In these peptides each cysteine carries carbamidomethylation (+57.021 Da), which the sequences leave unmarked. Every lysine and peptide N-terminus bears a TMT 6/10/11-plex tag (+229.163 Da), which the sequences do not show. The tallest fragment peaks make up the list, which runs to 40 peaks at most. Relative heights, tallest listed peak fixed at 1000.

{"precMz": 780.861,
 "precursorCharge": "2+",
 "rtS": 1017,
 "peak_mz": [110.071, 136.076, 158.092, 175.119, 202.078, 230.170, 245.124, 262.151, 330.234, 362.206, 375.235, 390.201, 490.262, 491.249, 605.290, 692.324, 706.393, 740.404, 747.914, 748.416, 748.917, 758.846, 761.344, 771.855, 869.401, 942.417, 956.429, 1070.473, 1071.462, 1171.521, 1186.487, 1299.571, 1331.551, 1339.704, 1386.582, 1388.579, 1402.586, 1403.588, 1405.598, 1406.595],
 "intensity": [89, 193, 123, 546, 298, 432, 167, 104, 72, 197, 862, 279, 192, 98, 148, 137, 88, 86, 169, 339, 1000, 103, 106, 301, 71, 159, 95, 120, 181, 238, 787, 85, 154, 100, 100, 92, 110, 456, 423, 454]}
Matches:
1. CTNSSYEDLSR	0.99
Intensity explained: 58%
Bonds covered: 9 of 10
Precursor neutral mass: 1559.707 Da
Termini: one end was not made by the enzyme
Matched peaks:
136.076 imm Y
158.092 y1-NH3
175.119 y1
230.170 cleaved tag
245.124 y2-NH3
262.151 y2
362.206 a1
375.235 y3
390.201 b1
490.262 y4
491.249 b2
605.290 b3
692.324 b4
761.344 b5-H2O
771.855 parent-H2O++
869.401 y7
942.417 b6
956.429 y8
1070.473 y9
1071.462 b7
1171.521 y10
1186.487 b8
1299.571 b9

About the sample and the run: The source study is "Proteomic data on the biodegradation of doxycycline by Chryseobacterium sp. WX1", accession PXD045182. The sample analysed here came from Chryseobacterium sp. P567. Sample conditions: strain: WX1; material: cells; time: 24 h; medium: doxycycline degradation medium. The proteins had been digested by trypsin. Fragmentation: HCD; instrument: Orbitrap Exploris 480.